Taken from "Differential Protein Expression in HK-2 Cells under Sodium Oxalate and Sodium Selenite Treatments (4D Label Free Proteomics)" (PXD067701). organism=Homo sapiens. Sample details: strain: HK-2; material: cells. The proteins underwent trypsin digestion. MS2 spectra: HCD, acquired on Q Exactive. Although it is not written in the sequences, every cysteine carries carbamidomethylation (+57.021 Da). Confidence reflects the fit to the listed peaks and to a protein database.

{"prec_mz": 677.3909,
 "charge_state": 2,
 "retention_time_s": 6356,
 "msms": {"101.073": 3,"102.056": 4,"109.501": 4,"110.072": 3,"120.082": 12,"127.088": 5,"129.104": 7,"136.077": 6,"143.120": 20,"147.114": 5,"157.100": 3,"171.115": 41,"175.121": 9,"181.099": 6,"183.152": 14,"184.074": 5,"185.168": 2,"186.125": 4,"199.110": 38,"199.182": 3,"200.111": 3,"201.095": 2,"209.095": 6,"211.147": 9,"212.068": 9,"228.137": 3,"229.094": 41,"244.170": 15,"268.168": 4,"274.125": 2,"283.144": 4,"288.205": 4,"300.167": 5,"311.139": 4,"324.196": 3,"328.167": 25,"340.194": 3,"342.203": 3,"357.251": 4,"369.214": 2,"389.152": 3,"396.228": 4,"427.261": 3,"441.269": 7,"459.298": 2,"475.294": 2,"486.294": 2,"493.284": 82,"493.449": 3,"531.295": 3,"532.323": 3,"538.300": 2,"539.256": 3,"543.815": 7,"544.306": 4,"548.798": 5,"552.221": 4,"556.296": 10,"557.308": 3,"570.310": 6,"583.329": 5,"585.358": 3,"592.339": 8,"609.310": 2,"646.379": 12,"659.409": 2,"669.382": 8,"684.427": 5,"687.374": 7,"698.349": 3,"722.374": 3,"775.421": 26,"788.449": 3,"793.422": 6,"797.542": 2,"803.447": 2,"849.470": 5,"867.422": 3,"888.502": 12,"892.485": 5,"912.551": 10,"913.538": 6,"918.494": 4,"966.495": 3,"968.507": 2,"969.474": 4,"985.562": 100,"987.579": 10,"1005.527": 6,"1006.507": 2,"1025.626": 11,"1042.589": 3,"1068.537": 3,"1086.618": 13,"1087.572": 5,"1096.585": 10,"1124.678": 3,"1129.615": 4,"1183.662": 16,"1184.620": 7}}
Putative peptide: GLPTPIENMILR 0.99
Theoretical neutral mass: 1352.7486 Da
Mass error: +13.8 ppm
Explained intensity: 51%
Bonds covered: 8 of 11
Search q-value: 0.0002
Protein's organism: Homo sapiens
Order not fixed by the main ion series: G1-L2, N8-I10
Explained peaks: {"175.121": "y1 +R", "288.205": "y2 +L", "646.379": "y5 +NMI", "775.421": "y6 +E", "888.502": "y7 +I", "985.562": "y8 +P", "493.284": "y8(2+)", "1086.618": "y9 +T", "543.815": "y9(2+)", "1183.662": "y10 +P", "592.339": "y10(2+)", "171.115": "b2 +GL", "268.168": "b3 +P", "369.214": "b4 +T", "583.329": "y10-H2O(2+)", "143.120": "a2", "181.099": "int. PT-H2O", "183.152": "int. LP-CO", "199.110": "int. PT", "211.147": "int. LP", "102.056": "immonium E", "200.111": "int. PT M+1"}